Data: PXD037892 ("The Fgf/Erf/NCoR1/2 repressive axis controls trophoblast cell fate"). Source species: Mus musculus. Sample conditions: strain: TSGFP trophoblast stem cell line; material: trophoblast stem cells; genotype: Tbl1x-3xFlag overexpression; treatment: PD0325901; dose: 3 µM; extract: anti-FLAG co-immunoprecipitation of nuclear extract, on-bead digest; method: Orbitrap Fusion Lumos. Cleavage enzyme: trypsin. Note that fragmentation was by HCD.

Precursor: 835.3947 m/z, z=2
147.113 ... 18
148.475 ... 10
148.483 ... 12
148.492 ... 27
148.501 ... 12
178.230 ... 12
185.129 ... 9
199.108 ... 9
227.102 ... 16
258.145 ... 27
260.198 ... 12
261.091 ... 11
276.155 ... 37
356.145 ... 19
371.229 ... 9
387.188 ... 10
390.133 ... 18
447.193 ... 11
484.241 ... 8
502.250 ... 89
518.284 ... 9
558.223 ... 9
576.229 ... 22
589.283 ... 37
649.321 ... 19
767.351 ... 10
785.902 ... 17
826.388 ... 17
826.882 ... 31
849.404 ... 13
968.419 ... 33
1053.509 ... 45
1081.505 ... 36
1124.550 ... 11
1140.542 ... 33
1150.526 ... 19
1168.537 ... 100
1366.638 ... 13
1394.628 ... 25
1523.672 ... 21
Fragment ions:
y1 +K	147.113
y2 +E	276.155
y4 +PE	502.250
y5 +S	589.283
b6	767.351
b8 +SN	968.419
b9 +I	1081.505
b10 +S	1168.537
b12 +PE	1394.628
b13 +E	1523.672
y2-H2O	258.145
y3-H2O	387.188
y4-H2O	484.241
b10-H2O	1150.526
a9	1053.509
a10	1140.542
a12	1366.638
precursor-H2O++	826.388
precursor-NH3++	826.882
int. PE-CO	199.108
int. PE	227.102
int. PEE	356.145
Call: RFGEYNSNISPEEK, near certain
Mods: none; Molecular formula: C72H108N20O26; Precursor error: +0.3 ppm; Share of listed intensity explained: 73%; Bond coverage: 6 of 13; Protein's organism: Mus musculus; Order not fixed by the main ion series: R1-N6, S7-N8, P11-E12